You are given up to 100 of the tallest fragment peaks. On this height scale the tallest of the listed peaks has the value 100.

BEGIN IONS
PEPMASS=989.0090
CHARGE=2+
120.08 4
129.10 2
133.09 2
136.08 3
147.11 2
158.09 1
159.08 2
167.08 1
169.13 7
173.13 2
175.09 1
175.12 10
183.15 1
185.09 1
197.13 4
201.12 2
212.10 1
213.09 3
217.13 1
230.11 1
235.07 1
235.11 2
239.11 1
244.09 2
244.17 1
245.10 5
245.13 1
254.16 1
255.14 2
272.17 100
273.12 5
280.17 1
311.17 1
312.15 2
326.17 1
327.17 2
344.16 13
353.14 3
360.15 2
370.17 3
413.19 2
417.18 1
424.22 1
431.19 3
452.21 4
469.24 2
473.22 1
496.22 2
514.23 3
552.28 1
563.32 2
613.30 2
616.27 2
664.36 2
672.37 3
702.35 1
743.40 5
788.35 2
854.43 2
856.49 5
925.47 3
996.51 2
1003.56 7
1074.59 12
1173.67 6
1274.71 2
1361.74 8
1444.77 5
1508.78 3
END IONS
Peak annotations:
120.08	imm. F
158.09	y1-NH3
159.08	b2
169.13	int(PV-CO)
173.13	int(TV-CO)
175.12	y1
185.09	int(DP-CO)
197.13	int(PV)
201.12	int(TV)
212.10	int(NP)
213.09	int(DP)
235.07	int(M(+15.99)S)
245.13	a3
254.16	y2-H2O
255.14	y2-NH3
272.17	y2
273.12	b3
311.17	int(NPV)
312.15	int(VDP)
344.16	int(PVM(+15.99))
353.14	b4-NH3
370.17	b4
431.19	int(PVM(+15.99)S)
452.21	b5-NH3
469.24	b5
552.28	b6-CH4SO
616.27	b6
672.37	y6
743.40	y7
856.49	y8
1003.56	y9
1074.59	y10
1173.67	y11
1274.71	y12
1361.74	y13
1444.77	y14-CH4SO
1508.78	y14
Interpretation: TGNPVM(+15.99)STVAFLASVVDPR [99%]
Modifications: oxidation on M6
Elemental formula: C86H141N23O28S
Calculated mass: 1976.0037 Da
Mass error: -0.1 ppm
Bond coverage: 14 of 18
Measured neutral mass: 1976.003 Da
Residues whose order the peaks leave open: T1-G2, S14-D17

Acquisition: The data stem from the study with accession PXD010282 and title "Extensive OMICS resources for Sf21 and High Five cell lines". Organisms in this study: Spodoptera frugiperda and Trichoplusia ni. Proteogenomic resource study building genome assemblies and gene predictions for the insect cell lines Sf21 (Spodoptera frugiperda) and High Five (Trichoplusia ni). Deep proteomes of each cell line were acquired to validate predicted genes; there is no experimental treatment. Conditions of this sample: strain: Sf21; material: cells; extract: tryptic peptides, high pH reversed-phase prefractionated; method: MaxQuant Andromeda peak list, HCD FTMS. Peptides were generated by digestion with trypsin. Fragment m/z values are singly charged equivalents where a charge could be assigned, and as recorded otherwise.